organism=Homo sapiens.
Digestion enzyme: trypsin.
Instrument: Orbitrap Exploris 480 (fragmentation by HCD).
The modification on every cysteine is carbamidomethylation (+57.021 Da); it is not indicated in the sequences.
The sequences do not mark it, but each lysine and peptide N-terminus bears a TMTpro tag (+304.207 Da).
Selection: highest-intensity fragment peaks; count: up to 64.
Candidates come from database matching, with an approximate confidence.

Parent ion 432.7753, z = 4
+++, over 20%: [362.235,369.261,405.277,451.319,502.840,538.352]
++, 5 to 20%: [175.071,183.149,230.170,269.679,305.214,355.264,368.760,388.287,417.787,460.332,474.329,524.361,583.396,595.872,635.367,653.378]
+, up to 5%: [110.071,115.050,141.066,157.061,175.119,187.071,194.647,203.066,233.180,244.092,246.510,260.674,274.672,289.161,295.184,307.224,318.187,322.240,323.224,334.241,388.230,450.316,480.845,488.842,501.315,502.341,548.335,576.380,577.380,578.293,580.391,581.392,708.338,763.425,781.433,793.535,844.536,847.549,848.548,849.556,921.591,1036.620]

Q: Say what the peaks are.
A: 369.261 b1^2+, 451.319 y1, 502.840 b4^2+, 538.352 y2, 305.214 tag ion, 474.329 b3^2+, 653.378 y3, 635.367 y3-18, 595.872 b6^2+, 175.071 int. DS-28, 417.787 b2^2+, 269.679 y2^2+, 318.187 y3-18^2+, 244.092 int. GAD, 187.071 int. AD, 763.425 y5-18, 260.674 y2-18^2+, 203.066 int. DS, 781.433 y5

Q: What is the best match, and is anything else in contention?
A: KPIGADSK (very high, 99%)

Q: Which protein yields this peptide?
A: Four and a half LIM domains protein 1 (FHL1, Q13642), residues 45 to 52.

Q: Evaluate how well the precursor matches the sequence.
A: The theoretical m/z is 432.7764, which gives an error of -2.4 ppm.

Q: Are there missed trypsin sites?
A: Zero.